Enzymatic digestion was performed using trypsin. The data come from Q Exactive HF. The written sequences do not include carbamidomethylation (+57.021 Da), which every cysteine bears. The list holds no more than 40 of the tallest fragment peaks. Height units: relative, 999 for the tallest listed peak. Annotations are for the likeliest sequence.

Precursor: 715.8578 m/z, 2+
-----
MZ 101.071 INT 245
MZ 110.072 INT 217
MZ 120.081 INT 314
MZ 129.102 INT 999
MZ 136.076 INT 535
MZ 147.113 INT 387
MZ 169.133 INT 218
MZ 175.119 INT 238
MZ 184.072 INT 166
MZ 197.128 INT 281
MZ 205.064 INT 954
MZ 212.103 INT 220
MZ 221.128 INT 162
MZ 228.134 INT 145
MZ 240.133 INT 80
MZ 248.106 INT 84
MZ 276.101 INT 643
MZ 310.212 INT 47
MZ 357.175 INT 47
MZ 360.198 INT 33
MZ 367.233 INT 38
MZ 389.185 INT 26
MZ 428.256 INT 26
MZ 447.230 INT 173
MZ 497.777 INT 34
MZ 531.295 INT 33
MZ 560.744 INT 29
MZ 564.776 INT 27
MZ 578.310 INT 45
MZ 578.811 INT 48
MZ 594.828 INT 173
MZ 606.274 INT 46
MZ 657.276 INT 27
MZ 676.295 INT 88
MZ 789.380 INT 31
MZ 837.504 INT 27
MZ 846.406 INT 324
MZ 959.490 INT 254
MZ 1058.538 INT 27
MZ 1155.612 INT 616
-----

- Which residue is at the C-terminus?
  It is arginine (R).

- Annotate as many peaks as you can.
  {"169.13": "internal PV-CO", "175.12": "y1", "197.13": "internal PV", "205.06": "b2", "212.10": "b3-CH4SO", "228.13": "internal IN", "248.11": "a3", "276.10": "b3", "310.21": "internal PVI", "360.20": "y4", "367.23": "internal PVIG", "447.23": "y5", "578.31": "y12++", "578.81": "y12++ isotope", "676.30": "y7", "789.38": "y8", "846.41": "y9", "959.49": "y10", "1155.61": "y12"}

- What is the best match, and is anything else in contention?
  M[Oxidation]GAPVIGINDSGGAR [99%]

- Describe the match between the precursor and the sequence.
  Against the calculated m/z of 715.8565, the error is +1.9 ppm.